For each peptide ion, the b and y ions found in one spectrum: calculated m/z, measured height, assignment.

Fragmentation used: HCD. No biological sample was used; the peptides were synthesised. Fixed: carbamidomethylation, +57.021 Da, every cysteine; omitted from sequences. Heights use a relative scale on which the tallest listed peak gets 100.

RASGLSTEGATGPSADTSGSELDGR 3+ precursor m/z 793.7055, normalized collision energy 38
158.092 (5.0) b3²⁺;
175.119 (10.7) y1;
228.146 (2.1) b2;
232.140 (100.0) y2;
243.145 (0.8) b5²⁺;
315.178 (2.4) b3;
347.167 (11.8) y3;
372.199 (6.4) b4;
401.706 (2.6) b8²⁺;
430.217 (5.0) b9²⁺;
460.251 (16.0) y4;
465.736 (1.2) b10²⁺;
485.283 (19.4) b5;
516.259 (2.1) b11²⁺;
544.770 (0.8) b12²⁺;
572.315 (13.7) b6;
589.294 (6.5) y5;
646.292 (4.5) y13²⁺;
673.363 (14.7) b7;
676.326 (10.6) y6;
733.348 (29.7) y7;
802.405 (24.4) b8;
820.380 (33.1) y8;
859.427 (30.2) b9;
921.427 (37.0) y9;
930.464 (21.3) b10;
1031.512 (16.3) b11;
1036.454 (28.3) y10;
1088.533 (21.5) b12;
1107.491 (14.1) y11;
1194.523 (12.7) y12;
1272.618 (1.1) b14;
1291.576 (15.6) y13;
1343.655 (1.2) b15;
1348.598 (7.8) y14;
1449.645 (2.8) y15;
1458.682 (1.5) b16

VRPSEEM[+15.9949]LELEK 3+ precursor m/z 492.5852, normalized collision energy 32
147.113 (46.7) y1;
220.634 (1.1) b4²⁺;
256.177 (66.1) b2;
276.155 (41.0) y2;
285.156 (6.6) b5²⁺;
316.187 (3.9) y5²⁺;
349.677 (11.2) b6²⁺;
353.230 (4.0) b3;
389.239 (56.4) y3;
389.704 (5.3) y6²⁺;
423.195 (21.5) b7²⁺;
440.262 (25.5) b4;
454.226 (0.9) y7²⁺;
479.737 (2.9) b8²⁺;
518.282 (71.9) y4;
544.258 (3.3) b9²⁺;
569.304 (100.0) b5;
610.789 (5.7) y10²⁺;
631.366 (98.0) y5;
688.840 (2.8) y11²⁺;
698.347 (91.6) b6;
778.401 (23.5) y6;
845.382 (31.5) b7;
907.444 (5.5) y7;
958.466 (4.1) b8;
1036.487 (1.1) y8;
1087.509 (5.6) b9;
1123.519 (2.5) y9

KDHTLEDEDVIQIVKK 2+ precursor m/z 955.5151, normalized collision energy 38
147.113 (39.7) y1;
244.129 (18.1) b2;
275.208 (100.0) y2;
374.276 (38.8) y3;
381.188 (39.7) b3;
542.233 (72.8) b9²⁺;
591.767 (40.1) b10²⁺;
615.419 (23.1) y5;
712.339 (29.9) b12²⁺;
724.362 (21.6) b6;
839.389 (20.8) b7;
1083.459 (58.6) b9;
1182.527 (68.5) b10;
1295.611 (26.5) b11

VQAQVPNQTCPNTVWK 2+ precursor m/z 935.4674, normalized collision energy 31
147.113 (4.3) y1;
228.134 (79.9) b2;
299.171 (55.9) b3;
333.192 (20.9) y2;
427.230 (57.3) b4;
432.261 (3.8) y3;
526.298 (22.9) b5;
533.308 (3.5) y4;
647.351 (0.7) y5;
672.822 (16.7) y11²⁺;
722.356 (3.6) y12²⁺;
744.404 (46.0) y6;
904.435 (12.7) y7;
1005.482 (12.1) y8;
1133.541 (5.2) y9;
1247.584 (4.6) y10;
1344.636 (100.0) y11;
1443.705 (8.3) y12;
1571.763 (0.6) y13;
1642.801 (2.2) y14

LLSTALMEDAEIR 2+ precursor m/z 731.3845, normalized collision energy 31
175.119 (15.5) y1;
227.175 (49.5) b2;
288.203 (28.1) y2;
314.207 (10.3) b3;
415.255 (1.4) b4;
417.246 (5.2) y3;
432.200 (1.4) y7²⁺;
486.292 (12.6) b5;
488.283 (37.0) y4;
488.742 (1.1) y8²⁺;
574.784 (0.8) y10²⁺;
599.376 (1.5) b6;
603.310 (25.2) y5;
732.352 (51.3) y6;
863.393 (100.0) y7;
976.477 (80.5) y8;
1047.514 (41.1) y9;
1148.562 (25.7) y10;
1235.594 (83.8) y11;
1348.678 (4.3) y12

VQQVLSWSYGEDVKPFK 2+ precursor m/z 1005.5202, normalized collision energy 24
147.113 (4.2) y1;
228.134 (32.2) b2;
356.193 (51.1) b3;
391.234 (100.0) y3;
455.261 (53.1) b4;
519.329 (25.5) y4;
568.345 (41.1) b5;
618.397 (46.7) y5;
655.377 (22.2) b6;
733.424 (10.6) y6;
778.393 (3.1) y13²⁺;
827.927 (9.1) y14²⁺;
841.457 (18.4) b7;
891.957 (62.2) y15²⁺;
919.488 (33.8) y8;
928.489 (4.6) b8;
955.986 (15.2) y16²⁺;
1082.552 (33.0) y9;
1091.552 (4.4) b9;
1169.584 (60.2) y10;
1355.663 (34.7) y11;
1392.643 (19.4) b12;
1442.695 (55.9) y12;
1491.711 (9.3) b13;
1555.779 (22.3) y13;
1619.806 (4.0) b14

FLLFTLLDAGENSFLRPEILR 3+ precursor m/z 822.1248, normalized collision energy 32
175.119 (16.7) y1;
261.160 (90.1) b2;
288.203 (2.2) y2;
374.244 (23.5) b3;
401.287 (8.0) y3;
521.312 (1.8) b4;
522.322 (2.4) y8²⁺;
565.838 (2.2) y9²⁺;
622.360 (3.7) b5;
622.859 (14.4) y10²⁺;
627.382 (13.6) y5;
687.380 (4.2) y11²⁺;
715.891 (24.1) y12²⁺;
735.444 (3.4) b6;
751.410 (100.0) y13²⁺;
808.923 (77.5) y14²⁺;
865.465 (83.3) y15²⁺;
922.007 (53.2) y16²⁺;
972.531 (83.7) y17²⁺;
1046.065 (75.5) y18²⁺;
1102.607 (47.7) y19²⁺;
1159.149 (2.6) y20²⁺

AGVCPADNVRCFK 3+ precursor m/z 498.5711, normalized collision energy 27
129.066 (1.8) b2;
147.113 (1.3) y1;
228.134 (5.3) b3;
294.181 (0.6) y2;
388.165 (2.9) b4;
412.216 (2.3) y6²⁺;
454.212 (0.6) y3;
469.729 (2.2) y7²⁺;
505.248 (5.1) y8²⁺;
553.774 (100.0) y9²⁺;
610.313 (1.5) y4;
633.790 (73.2) y10²⁺;
683.324 (4.3) y11²⁺;
709.381 (0.8) y5;
711.834 (8.3) y12²⁺;
823.424 (2.9) y6;
938.451 (3.2) y7;
1009.488 (2.9) y8;
1106.541 (3.2) y9

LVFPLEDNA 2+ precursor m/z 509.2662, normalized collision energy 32
204.098 (4.7) y2;
213.160 (100.0) b2;
360.228 (20.8) b3;
457.281 (22.2) b4;
570.365 (5.3) b5;
658.304 (23.6) y6;
805.373 (15.5) y7

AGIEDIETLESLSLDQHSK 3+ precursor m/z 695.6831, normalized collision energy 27
129.066 (5.7) b2;
147.113 (10.9) y1;
234.145 (8.0) y2;
242.150 (23.0) b3;
364.190 (3.6) y6²⁺;
371.193 (14.0) b4;
407.706 (5.3) y7²⁺;
486.219 (13.3) b5;
499.262 (7.6) y4;
507.764 (3.7) y9²⁺;
572.286 (7.7) y10²⁺;
599.304 (2.9) b6;
614.289 (16.6) y5;
628.828 (5.4) y11²⁺;
679.352 (21.3) y12²⁺;
727.373 (11.7) y6;
743.873 (43.4) y13²⁺;
800.415 (17.3) y14²⁺;
814.405 (47.5) y7;
857.928 (65.3) y15²⁺;
922.450 (100.0) y16²⁺;
926.452 (4.9) b17²⁺;
927.489 (15.6) y8;
942.478 (18.3) b9;
1007.502 (14.6) y18²⁺;
1014.521 (21.9) y9;
1143.564 (17.6) y10;
1256.648 (9.2) y11;
1357.696 (8.1) y12

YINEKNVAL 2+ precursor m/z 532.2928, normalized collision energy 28
132.102 (40.9) y1;
203.139 (37.3) y2;
277.155 (45.9) b2;
302.207 (0.8) y3;
381.693 (4.5) b6²⁺;
391.198 (8.3) b3;
394.219 (1.0) y7²⁺;
416.250 (1.0) y4;
431.227 (11.5) b7²⁺;
450.761 (1.9) y8²⁺;
466.745 (5.8) b8²⁺;
520.240 (7.2) b4;
544.345 (12.9) y5;
648.335 (8.1) b5;
673.388 (10.8) y6;
762.378 (28.4) b6;
787.431 (100.0) y7;
861.446 (47.0) b7;
900.515 (9.2) y8;
932.484 (22.2) b8

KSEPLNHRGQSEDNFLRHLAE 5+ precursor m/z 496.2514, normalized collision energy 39
148.060 (100.0) y1;
173.092 (5.4) b3²⁺;
216.134 (5.0) b2;
219.098 (26.2) y2;
345.177 (17.1) b3;
442.230 (10.4) b4;
469.241 (5.7) y4;
493.571 (3.3) b13³⁺;
574.302 (3.2) b10²⁺;
625.342 (10.9) y5;
670.336 (8.8) b17³⁺;
738.426 (9.1) y6;
739.853 (14.1) b13²⁺;
796.874 (9.0) b14²⁺

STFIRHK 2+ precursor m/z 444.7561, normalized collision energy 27
147.113 (26.6) y1;
189.087 (41.9) b2;
284.172 (11.8) y2;
336.155 (8.1) b3;
350.716 (60.1) y5²⁺;
371.703 (5.8) b6²⁺;
401.240 (36.9) y6²⁺;
440.273 (28.9) y3;
553.357 (48.9) y4;
605.341 (17.1) b5;
700.425 (100.0) y5;
742.399 (32.2) b6;
801.473 (4.5) y6

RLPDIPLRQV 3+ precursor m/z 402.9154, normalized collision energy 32
118.086 (1.6) y1;
184.126 (0.5) b3²⁺;
246.145 (0.6) y2;
270.192 (9.5) b2;
298.182 (1.7) b5²⁺;
306.695 (14.9) y5²⁺;
367.245 (5.6) b3;
402.246 (11.8) y3;
403.250 (3.0) b7²⁺;
481.301 (0.9) b8²⁺;
482.272 (100.0) b4;
515.330 (18.9) y4;
595.356 (11.7) b5;
612.383 (53.7) y5